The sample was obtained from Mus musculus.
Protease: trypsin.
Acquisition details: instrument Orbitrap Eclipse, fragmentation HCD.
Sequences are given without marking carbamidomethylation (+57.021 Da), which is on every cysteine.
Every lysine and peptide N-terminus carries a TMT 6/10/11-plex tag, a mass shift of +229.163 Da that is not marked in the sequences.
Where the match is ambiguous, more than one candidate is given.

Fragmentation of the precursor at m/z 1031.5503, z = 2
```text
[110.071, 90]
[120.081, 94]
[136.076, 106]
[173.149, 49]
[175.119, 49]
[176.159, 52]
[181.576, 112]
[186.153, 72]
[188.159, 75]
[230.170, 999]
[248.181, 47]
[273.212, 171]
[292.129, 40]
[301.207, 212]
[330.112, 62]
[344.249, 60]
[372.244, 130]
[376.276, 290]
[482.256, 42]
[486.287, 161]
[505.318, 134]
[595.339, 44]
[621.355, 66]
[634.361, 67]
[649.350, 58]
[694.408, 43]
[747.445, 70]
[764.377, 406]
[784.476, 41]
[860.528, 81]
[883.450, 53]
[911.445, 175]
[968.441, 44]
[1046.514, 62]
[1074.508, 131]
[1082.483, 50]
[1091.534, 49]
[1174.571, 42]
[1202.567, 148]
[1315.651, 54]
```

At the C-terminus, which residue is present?
Lysine, i.e. K.

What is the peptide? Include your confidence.
1) AANYDFYQLLEEK (confidence 99%)

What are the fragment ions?
imm F (120.081), imm Y (136.076), cleaved tag (230.170), a1 (273.212), int. YQ (292.129), b1 (301.207), a2 (344.249), b2 (372.244), y1 (376.276), b3 (486.287), y2 (505.318), a4 (621.355), y3 (634.361), b4 (649.350), y4 (747.445), b5 (764.377), y5 (860.528), a6 (883.450), b6 (911.445), a7 (1046.514), b7 (1074.508), a8 (1174.571), b8 (1202.567), b9 (1315.651)

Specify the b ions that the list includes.
b1, b2, b3, b4, b5, b6, b7, b8 and b9.

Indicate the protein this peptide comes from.
Nonsense-mediated mRNA decay factor SMG8 (Smg8, Q8VE18), residues 628 to 640.

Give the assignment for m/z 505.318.
m/z 505.318 is identified as y2, representing the last 2 residues (EK), charge 1+.